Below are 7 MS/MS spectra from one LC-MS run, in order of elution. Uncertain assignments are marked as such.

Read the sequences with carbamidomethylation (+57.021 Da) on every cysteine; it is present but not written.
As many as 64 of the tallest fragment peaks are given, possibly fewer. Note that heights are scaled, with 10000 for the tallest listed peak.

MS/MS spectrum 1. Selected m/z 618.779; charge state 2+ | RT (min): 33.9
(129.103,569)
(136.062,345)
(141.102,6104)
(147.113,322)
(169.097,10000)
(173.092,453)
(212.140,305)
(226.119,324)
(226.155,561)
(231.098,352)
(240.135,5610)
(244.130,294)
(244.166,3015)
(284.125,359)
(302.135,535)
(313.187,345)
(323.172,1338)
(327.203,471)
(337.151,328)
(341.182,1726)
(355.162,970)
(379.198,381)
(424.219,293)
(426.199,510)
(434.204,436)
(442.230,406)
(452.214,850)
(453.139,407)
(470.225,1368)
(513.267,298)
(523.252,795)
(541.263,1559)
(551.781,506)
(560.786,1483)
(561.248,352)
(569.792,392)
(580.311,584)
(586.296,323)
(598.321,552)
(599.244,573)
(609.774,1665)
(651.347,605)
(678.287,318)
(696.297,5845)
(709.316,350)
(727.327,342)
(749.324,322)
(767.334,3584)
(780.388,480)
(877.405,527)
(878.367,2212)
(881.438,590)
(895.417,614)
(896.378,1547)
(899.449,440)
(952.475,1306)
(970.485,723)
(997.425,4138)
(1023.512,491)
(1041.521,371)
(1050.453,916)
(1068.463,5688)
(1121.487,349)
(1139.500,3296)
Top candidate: PAATEAPSST[Phospho]PK
Est. probability: 0.80
Could also be: PAATEAPSS[Phospho]TPK (0.10); PAATEAPS[Phospho]STPK (0.05)
The fragments leave the site open.
Marked peaks (best match): 169.097 is b2, 141.102 is a2, 696.297 is y6, 1068.463 is y10, 240.135 is b3, 997.425 is y9, 767.334 is y7, 1139.500 is y11, 244.166 is y2, 878.367 is y8-H2O, 341.182 is b4, 609.774 is prec-H2O++, 541.263 is b6, 896.378 is y8, 470.225 is b5, 323.172 is b4-H2O, 1050.453 is y10-H2O, 452.214 is b5-H2O, 523.252 is b6-H2O, 970.485 is y10-H3PO4, 895.417 is b10-H3PO4, 599.244 is y5, 129.103 is y1-H2O, 226.155 is y2-H2O, 598.321 is y6-H3PO4, 302.135 is internal ATE, 327.203 is y3-H3PO4, 173.092 is internal AT, 899.449 is y9-H3PO4, 453.139 is internal PSST[Phospho], 442.230 is a5, 569.792 is prec-H3PO4++, 1041.521 is y11-H3PO4, 284.125 is internal ATE-H2O, 231.098 is internal TE, 561.248 is y11-H2O++, 1121.487 is y11-H2O, 313.187 is a4, 226.119 is internal AAT-H2O, 147.113 is y1, 749.324 is y7-H2O, 678.287 is y6-H2O, 212.140 is a3, 513.267 is a6, 244.130 is internal AAT

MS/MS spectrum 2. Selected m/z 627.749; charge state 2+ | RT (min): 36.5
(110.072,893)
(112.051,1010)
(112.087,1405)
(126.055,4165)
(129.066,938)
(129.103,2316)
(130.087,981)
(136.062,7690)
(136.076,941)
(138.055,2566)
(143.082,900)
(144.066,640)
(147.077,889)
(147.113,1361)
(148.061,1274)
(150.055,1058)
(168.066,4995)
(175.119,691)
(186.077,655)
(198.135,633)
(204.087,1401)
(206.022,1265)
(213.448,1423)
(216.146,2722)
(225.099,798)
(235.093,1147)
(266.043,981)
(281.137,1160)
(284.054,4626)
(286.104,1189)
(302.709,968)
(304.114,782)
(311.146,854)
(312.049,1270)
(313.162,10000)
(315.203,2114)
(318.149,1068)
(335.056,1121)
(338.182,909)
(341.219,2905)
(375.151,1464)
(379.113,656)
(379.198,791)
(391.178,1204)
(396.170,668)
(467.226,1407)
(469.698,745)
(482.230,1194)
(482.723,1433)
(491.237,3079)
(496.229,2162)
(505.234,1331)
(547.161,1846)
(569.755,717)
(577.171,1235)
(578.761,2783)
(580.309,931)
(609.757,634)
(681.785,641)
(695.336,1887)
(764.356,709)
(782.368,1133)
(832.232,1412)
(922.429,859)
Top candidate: ISHELDSAS[Phospho]SE
Est. probability: 0.90
PTMs: phosphorylation on S9 | Intensity explained: 17%
Marked peaks: 578.761 is prec-H3PO4++, 695.336 is b6, 375.151 is y4-H3PO4, 467.226 is b4, 505.234 is b10-H3PO4++, 148.061 is y1, 235.093 is y2, 782.368 is b7, 580.309 is b5, 338.182 is b3, 110.072 is immonium H, 922.429 is b9-H3PO4, 304.114 is y3-H3PO4, 764.356 is b7-H2O

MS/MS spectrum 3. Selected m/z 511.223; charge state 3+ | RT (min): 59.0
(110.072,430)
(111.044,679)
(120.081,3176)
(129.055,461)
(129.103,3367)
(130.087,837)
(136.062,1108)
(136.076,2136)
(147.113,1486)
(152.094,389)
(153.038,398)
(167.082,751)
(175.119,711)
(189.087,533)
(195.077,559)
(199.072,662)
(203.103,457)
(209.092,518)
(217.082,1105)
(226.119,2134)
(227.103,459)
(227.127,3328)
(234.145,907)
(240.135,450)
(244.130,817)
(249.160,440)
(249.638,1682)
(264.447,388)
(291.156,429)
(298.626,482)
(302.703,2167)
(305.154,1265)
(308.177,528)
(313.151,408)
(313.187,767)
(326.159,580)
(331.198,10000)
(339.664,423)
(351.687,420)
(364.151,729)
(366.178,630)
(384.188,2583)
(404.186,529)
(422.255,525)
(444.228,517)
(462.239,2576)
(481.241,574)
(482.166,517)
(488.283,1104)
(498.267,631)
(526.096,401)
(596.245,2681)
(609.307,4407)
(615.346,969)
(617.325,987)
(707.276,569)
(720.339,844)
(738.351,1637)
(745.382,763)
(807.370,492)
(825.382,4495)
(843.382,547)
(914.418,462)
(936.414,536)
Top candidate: N[Deamidated]KASPQS[Phospho]EFMPSK
Est. probability: 0.80
Could also be: NKASPQ[Deamidated]S[Phospho]EFMPSK (0.05); another sequence or form (0.15)
Marked peaks (best match): 331.198 is y3, 825.382 is b8-H3PO4, 609.307 is y5, 129.103 is y1-H2O, 120.081 is immonium F, 384.188 is b4-H2O, 462.239 is y4, 226.119 is b2-H2O, 738.351 is y6, 147.113 is y1, 305.154 is y5++, 234.145 is y2, 720.339 is y6-H2O, 130.087 is y1-NH3, 244.130 is b2, 313.187 is y3-H2O, 481.241 is b5-H2O, 404.186 is y7-H3PO4++, 444.228 is y4-H2O, 807.370 is y7-H3PO4, 227.103 is b2-NH3, 313.151 is internal SPQ

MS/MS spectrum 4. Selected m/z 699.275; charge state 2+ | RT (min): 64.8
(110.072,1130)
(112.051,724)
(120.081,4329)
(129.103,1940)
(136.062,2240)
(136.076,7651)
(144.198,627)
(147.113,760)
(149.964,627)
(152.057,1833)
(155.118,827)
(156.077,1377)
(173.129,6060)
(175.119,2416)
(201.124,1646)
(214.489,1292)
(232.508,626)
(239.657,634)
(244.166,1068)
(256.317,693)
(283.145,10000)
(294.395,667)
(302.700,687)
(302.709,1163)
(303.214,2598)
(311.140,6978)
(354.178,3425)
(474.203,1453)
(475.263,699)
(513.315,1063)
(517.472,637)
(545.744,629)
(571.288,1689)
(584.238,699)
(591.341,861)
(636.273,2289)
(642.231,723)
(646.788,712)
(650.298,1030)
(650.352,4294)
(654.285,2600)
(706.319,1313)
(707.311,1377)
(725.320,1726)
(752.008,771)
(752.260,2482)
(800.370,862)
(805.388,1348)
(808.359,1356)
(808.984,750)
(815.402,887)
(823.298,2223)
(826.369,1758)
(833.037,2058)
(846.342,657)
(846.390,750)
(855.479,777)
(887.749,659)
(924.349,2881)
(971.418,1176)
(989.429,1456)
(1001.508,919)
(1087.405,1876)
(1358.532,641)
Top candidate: FYYTAGSSS[Phospho]PTH
Est. probability: 0.70
Could also be: FYYTAGSS[Phospho]SPTH (0.15); FYYTAGS[Phospho]SSPTH (0.10)
The fragments leave the site open.
Marked peaks (best match): 283.145 is a2, 136.076 is immonium Y, 311.140 is b2, 120.081 is immonium F, 354.178 is y3, 924.349 is y9, 654.285 is y7-H3PO4, 752.260 is y7, 823.298 is y8, 1087.405 is y10, 826.369 is y9-H3PO4, 725.320 is y8-H3PO4, 989.429 is y10-H3PO4, 474.203 is b3, 156.077 is y1, 110.072 is immonium H

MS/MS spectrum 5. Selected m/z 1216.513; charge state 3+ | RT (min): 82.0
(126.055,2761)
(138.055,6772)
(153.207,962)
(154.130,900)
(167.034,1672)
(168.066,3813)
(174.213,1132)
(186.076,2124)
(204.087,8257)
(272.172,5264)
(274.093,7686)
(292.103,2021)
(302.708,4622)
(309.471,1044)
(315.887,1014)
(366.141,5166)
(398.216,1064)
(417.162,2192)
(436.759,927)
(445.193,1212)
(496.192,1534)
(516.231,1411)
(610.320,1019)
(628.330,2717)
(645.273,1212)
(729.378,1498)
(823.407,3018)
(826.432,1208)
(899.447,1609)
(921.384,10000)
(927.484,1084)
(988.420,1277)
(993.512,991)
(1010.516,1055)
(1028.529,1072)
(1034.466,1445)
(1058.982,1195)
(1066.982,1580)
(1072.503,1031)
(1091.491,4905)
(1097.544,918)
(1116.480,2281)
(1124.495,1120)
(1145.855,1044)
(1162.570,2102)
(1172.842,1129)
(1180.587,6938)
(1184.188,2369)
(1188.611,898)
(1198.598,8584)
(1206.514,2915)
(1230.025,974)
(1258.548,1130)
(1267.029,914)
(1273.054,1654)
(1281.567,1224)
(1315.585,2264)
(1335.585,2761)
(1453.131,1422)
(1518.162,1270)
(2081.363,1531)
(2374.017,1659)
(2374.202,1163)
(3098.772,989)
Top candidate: VSEEAESQQQWDT[Phospho]SKGEQVSQN[Deamidated]GLPAEQGS[Phospho]PR
Est. probability: 0.90
PTMs: phosphorylation on T13, deamidation on N22 and phosphorylation on S30 | Intensity explained: 32%
Marked peaks: 921.384 is y8, 272.172 is y2, 1091.491 is y10, 823.407 is y8-H3PO4, 1206.514 is y11, 1116.480 is b10, 417.162 is internal SEEA, 1066.982 is y20-H3PO4++, 496.192 is y4, 1034.466 is y9, 1453.131 is y26-H3PO4++, 516.231 is b5, 988.420 is b9, 1281.567 is y23-H3PO4++, 445.193 is b4, 645.273 is b6, 1258.548 is b23-H3PO4++, 1124.495 is y21-H3PO4++, 398.216 is y4-H3PO4, 993.512 is y10-H3PO4, 1230.025 is b22-H3PO4++

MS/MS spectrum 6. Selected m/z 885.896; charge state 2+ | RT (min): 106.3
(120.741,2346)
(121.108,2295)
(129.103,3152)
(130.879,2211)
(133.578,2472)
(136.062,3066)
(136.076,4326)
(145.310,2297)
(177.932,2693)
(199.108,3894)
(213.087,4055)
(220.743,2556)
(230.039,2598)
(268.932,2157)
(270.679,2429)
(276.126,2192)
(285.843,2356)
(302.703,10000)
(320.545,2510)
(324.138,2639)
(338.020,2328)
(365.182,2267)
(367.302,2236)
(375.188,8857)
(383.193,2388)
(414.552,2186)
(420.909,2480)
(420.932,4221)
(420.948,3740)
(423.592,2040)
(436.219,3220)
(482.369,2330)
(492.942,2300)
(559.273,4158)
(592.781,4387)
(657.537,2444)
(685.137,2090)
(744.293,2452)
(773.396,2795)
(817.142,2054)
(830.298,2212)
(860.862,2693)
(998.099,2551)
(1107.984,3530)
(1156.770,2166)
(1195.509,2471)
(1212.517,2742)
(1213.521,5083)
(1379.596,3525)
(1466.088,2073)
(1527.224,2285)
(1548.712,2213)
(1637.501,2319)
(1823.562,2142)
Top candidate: TPSPPEEPS[Phospho]PLPSPTAS
Est. probability: 0.75
Could also be: another sequence or form (0.25)
Marked peaks: 375.188 is y4, 559.273 is y6, 199.108 is b2, 1212.517 is b11, 383.193 is b4, 365.182 is b4-H2O

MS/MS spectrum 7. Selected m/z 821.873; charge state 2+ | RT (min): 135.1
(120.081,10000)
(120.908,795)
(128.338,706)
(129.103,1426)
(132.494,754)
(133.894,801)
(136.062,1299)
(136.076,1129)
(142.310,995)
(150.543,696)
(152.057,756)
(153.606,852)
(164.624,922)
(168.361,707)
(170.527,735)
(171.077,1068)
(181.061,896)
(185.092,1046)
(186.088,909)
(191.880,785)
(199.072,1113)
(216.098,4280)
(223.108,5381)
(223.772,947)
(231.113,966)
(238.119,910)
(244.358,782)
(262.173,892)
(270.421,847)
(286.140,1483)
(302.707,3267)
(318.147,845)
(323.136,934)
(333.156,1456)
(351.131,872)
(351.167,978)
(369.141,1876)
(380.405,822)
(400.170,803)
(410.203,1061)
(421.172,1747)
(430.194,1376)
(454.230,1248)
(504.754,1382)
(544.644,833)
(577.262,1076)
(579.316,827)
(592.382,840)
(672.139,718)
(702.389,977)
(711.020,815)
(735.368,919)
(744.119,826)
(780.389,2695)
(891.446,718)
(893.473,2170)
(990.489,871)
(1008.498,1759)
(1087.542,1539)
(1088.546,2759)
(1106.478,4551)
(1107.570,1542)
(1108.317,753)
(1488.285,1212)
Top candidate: LGDVS[Phospho]PTQIDVSQFG
Est. probability: 0.95
PTMs: phosphorylation on S5 | Intensity explained: 40%
Marked peaks: 120.081 is immonium F, 223.108 is y2, 1106.478 is b10, 780.389 is b8-H3PO4, 893.473 is b9-H3PO4, 1008.498 is b10-H3PO4, 421.172 is y4-NH3, 1107.570 is b11-H3PO4, 286.140 is b3, 333.156 is y3-H2O, 430.194 is internal DVSQ, 454.230 is b5-H3PO4, 351.167 is y3

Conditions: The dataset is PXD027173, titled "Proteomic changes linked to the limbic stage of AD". The sample was taken from Homo sapiens. Sample details: material: brain tissue, hippocampal formation; clinical group: Alzheimer's disease (Braak stage III-IV); extract: Fe(III)-IMAC phosphopeptide enrichment. Digestion: trypsin. Fragmentation: HCD; instrument: Q Exactive HF.